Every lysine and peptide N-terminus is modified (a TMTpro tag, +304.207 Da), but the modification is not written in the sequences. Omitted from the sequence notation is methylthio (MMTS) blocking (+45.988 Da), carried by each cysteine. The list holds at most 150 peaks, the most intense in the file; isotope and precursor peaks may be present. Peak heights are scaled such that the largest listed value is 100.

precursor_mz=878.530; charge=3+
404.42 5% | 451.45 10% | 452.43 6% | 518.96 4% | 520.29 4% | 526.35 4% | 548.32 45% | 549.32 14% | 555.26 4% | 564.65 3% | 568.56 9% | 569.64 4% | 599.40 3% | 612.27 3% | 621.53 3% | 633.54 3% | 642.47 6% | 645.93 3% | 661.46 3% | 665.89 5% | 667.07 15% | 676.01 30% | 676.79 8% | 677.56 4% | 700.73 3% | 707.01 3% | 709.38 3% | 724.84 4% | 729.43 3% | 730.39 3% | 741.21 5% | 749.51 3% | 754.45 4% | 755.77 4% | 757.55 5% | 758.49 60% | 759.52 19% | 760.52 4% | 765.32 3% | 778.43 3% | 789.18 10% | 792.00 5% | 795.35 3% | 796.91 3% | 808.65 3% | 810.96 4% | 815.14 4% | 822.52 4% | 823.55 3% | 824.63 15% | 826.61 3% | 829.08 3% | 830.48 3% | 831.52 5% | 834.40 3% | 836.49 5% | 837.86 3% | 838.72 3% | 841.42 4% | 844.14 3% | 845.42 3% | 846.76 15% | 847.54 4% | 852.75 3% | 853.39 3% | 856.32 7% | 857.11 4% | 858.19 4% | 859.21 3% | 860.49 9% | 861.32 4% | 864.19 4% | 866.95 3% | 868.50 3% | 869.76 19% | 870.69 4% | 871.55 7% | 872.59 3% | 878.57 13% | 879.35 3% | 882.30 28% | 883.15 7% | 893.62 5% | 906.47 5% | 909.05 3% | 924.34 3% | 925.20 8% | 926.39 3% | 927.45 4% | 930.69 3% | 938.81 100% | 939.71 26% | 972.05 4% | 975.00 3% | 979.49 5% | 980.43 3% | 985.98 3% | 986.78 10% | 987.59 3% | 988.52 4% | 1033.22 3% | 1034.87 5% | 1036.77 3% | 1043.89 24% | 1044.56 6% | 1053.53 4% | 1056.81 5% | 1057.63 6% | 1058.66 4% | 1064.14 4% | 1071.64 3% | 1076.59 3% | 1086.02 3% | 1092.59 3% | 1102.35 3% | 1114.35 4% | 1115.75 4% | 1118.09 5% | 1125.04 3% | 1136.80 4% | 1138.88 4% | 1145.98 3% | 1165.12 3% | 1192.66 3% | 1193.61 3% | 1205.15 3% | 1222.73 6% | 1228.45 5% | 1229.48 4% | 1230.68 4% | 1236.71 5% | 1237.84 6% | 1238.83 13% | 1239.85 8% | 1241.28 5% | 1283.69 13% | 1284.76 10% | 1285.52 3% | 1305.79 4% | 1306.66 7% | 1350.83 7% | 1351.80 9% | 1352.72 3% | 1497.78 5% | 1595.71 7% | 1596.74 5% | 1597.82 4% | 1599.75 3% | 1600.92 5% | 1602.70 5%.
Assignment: AKVEVSQPEADLPLPK (0.99)
PTMs: only the fixed ones; Theoretical neutral mass: 2632.5621 Da; Share of listed intensity explained: 44%; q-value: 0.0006; From protein: Protein AHNAK2 (AHNAK2, Q8IVF2); Location: 5109-5124; Species: Homo sapiens; Observed mass: 2632.568 Da
Marked peaks:
m/z 451.45: y1
m/z 548.32: y2
m/z 549.32: y2 M+1
m/z 568.56: b5++
m/z 661.46: y3
m/z 667.07: b7-H2O++
m/z 676.01: b7++
m/z 758.49: y4
m/z 759.52: y4 M+1
m/z 789.18: b9++
m/z 824.63: b10++
m/z 871.55: y5
m/z 872.59: y5 M+1
m/z 882.30: b11++
m/z 938.81: b12++
m/z 986.78: y6 or b13++
m/z 1043.89: b14++
m/z 1057.63: y7
m/z 1058.66: y7 M+1
m/z 1222.73: b6
m/z 1283.69: y9
m/z 1284.76: y9 M+1
m/z 1350.83: b7

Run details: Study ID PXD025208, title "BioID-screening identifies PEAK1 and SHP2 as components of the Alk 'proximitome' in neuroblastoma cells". Species: Homo sapiens. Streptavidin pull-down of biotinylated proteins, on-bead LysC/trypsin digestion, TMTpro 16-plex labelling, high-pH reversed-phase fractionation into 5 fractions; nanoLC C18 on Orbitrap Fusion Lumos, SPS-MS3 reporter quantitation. Sample conditions: strain: neuroblastoma cell line expressing inducible ALK-BirA*; material: cells; extract: streptavidin pull-down of biotinylated proteins. Cleavage enzyme: trypsin. The instrument in this experiment was Orbitrap Fusion Lumos; ions were fragmented by CID. Fragment m/z values are accurate only to about 0.5.